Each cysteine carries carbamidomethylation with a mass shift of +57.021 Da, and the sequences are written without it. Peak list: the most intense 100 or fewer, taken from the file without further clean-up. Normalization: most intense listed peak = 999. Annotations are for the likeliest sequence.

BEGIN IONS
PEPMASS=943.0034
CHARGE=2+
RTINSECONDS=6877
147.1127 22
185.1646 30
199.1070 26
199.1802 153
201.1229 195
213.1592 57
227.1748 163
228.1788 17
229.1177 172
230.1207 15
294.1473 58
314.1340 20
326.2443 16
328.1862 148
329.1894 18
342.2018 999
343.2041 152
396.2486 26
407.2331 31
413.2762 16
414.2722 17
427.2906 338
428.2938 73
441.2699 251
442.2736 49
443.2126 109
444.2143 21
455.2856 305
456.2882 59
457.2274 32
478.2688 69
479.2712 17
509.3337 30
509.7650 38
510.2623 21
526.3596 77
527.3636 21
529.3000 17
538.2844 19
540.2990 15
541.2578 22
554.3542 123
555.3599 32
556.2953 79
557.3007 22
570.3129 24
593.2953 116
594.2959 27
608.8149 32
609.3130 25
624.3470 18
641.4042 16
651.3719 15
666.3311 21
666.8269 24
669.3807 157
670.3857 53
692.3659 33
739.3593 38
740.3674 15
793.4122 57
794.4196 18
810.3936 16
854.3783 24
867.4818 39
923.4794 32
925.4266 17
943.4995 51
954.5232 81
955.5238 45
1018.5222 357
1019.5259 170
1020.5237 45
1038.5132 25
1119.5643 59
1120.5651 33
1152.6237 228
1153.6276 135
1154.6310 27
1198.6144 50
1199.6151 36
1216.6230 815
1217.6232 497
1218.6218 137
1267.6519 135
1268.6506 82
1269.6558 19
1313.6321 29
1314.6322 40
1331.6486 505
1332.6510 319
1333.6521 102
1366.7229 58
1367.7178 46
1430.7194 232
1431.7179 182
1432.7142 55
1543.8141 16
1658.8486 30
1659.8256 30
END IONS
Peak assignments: 147.1127 y1 +K, 294.1473 y2 +M[Oxidation], 407.2331 y3 +L, 478.2688 y4 +A, 593.2953 y5 +D, 692.3659 y6 +V, 793.4122 y7 +T, 1018.5222 y9 +PQ, 509.7650 y9^2, 1119.5643 y10 +T, 1216.6230 y11 +P, 608.8149 y11^2, 1331.6486 y12 +D, 666.3311 y12^2, 1430.7194 y13 +V, 1543.8141 y14 +I, 227.1748 b2 +LL, 342.2018 b3 +D, 455.2856 b4 +I, 554.3542 b5 +V, 669.3807 b6 +D, 867.4818 b8 +PT, 414.2722 y4-CH4SO, 529.3000 y5-CH4SO, 954.5232 y9-CH4SO, 1152.6237 y11-CH4SO, 1198.6144 y11-H2O, 1267.6519 y12-CH4SO, 1313.6321 y12-H2O, 1314.6322 y12-NH3, 1366.7229 y13-CH4SO, 651.3719 b6-H2O, 199.1802 a2, 427.2906 a4, 526.3596 a5, 185.1646 internal-IV-CO, 199.1070 internal-PT, 201.1229 internal-TV, 213.1592 internal-IV, 229.1177 internal-LD, 314.1340 internal-DPT, 328.1862 internal-DIV, 441.2699 internal-LDIV, 443.2126 internal-DIVD, 541.2578 internal-PQTVD, 228.1788 b2 M+1, 230.1207 internal-LD M+1, 329.1894 internal-DIV M+1, 343.2041 b3 M+1, 428.2938 a4 M+1, 442.2736 internal-LDIV M+1, 444.2143 internal-DIVD M+1, 456.2882 b4 M+1, 479.2712 y4 M+1, 510.2623 y9^2 M+1, 527.3636 a5 M+1, 555.3599 b5 M+1, 594.2959 y5 M+1, 609.3130 y11^2 M+1, 666.8269 y12^2 M+1, 670.3857 b6 M+1, 794.4196 y7 M+1, 955.5238 y9-CH4SO M+1, 1019.5259 y9 M+1, 1020.5237 y9 M+2, 1120.5651 y10 M+1, 1153.6276 y11-CH4SO M+1, 1154.6310 y11-CH4SO M+2, 1199.6151 y11-H2O M+1, 1217.6232 y11 M+1, 1218.6218 y11 M+2, 1268.6506 y12-CH4SO M+1, 1269.6558 y12-CH4SO M+2, 1332.6510 y12 M+1, 1333.6521 y12 M+2, 1367.7178 y13-CH4SO M+1, 1431.7179 y13 M+1, 1432.7142 y13 M+2
Candidates:
- LLDIVDPTPQTVDALM[Oxidation]K - 99%
Explained intensity: 94% | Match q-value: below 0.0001 | Source protein: Small ribosomal subunit protein uS10 (rpsJ, Q1MIE2) | Location: 73-89 | Taxon: Rhizobium johnstonii | Measured neutral mass: 1883.992 Da | Residues the ladder does not order: P9-Q10

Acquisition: Peptides were generated by digestion with trypsin. Note that the data were acquired on Orbitrap Exploris 480 with HCD fragmentation.